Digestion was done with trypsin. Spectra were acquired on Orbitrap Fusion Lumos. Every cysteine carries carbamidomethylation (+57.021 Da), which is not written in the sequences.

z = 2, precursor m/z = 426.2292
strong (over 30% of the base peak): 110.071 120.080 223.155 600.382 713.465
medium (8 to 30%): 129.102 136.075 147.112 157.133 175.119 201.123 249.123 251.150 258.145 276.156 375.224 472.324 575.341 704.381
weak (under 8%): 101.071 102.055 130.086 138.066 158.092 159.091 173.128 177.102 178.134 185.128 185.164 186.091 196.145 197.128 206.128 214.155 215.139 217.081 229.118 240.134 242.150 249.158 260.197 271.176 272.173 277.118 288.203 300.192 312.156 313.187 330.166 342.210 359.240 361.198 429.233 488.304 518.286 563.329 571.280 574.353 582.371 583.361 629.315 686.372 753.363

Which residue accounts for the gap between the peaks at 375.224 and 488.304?
It works out to 113.080, which fits leucine or isoleucine (L/I) (residue mass 113.084).

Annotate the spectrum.
147.112 y1+, 276.156 y2+, 375.224 y3+, 488.304 y4+, 575.341 y5+, 704.381 y6+, 277.118 b2+, 129.102 y1-H2O+, 130.086 y1-NH3+, 258.145 y2-H2O+, 686.372 y6-H2O+, 249.123 a2+, 300.192 internal SLV, 312.156 internal ESL-H2O, 330.166 internal ESL, 429.233 internal ESLV, 102.055 Imm-E, 120.080 Imm-F

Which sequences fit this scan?
FESLVEK
Probability: 99%

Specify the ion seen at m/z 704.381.
The ion observed at m/z 704.381 is y6+. It represents the last 6 residues (ESLVEK), charge 1+.

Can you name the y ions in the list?
y1, y2, y3, y4, y5 and y6.

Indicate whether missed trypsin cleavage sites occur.
The peptide contains none.